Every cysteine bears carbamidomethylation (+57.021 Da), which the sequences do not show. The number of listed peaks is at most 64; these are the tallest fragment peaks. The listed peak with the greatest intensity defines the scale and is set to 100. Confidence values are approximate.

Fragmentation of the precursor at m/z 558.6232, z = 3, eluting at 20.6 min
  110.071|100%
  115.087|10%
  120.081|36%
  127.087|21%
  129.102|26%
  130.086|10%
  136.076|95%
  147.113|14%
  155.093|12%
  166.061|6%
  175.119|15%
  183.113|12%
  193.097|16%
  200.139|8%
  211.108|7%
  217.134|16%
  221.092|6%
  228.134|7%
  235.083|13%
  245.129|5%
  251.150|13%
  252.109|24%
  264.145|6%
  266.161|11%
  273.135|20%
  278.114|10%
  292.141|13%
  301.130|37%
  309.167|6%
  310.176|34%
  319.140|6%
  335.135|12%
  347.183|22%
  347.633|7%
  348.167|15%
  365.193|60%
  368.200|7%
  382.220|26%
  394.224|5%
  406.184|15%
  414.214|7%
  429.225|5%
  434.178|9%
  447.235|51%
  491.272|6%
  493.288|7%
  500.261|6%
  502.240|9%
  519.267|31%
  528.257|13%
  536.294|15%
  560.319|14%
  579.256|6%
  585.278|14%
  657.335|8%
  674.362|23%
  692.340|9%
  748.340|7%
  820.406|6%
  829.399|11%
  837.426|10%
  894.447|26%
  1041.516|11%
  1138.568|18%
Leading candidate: no reliable match

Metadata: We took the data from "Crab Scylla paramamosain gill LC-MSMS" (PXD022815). Organism: Scylla paramamosain. The protease used was trypsin. For these measurements the instrument was Orbitrap Fusion Lumos and fragmentation was done by HCD.